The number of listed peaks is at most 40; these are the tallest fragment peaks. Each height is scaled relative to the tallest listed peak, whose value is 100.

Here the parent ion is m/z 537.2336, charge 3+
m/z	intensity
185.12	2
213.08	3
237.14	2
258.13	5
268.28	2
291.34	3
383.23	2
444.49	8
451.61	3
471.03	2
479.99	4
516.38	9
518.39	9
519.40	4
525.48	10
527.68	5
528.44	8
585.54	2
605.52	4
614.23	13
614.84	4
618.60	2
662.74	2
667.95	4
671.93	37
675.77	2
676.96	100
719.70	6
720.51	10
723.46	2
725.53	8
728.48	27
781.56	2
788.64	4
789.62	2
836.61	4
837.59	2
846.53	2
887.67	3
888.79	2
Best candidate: GPLDGDFEHNDNNR[Label:13C(6)15N(4)], good, 90%
Molecular formula: C59[13C]6H94N18[15N]4O26
Error: -0.2 ppm
Explained intensity: 29%
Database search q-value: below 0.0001
Protein match: Urease subunit alpha (ureC, A6QJD0)
Protein positions: 390-403
Peak labels: y1 at 185.12 | b3 at 268.28 | b4 at 383.23 | y13³⁺ at 518.39 | y10²⁺ at 614.23 | y11²⁺ at 671.93 | y12²⁺ at 728.48

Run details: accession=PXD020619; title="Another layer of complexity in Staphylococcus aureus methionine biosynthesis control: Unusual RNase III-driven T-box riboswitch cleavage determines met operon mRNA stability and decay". Source species: Staphylococcus aureus subsp. aureus str. Newman. The sample: strain: Newman; material: cells; medium: chemically defined medium without methionine; treatment: methionine addition after methionine deprivation; dose: 10 mM methionine. The protein sample was treated with trypsin for digestion. Fragment m/z values are accurate only to about 0.5.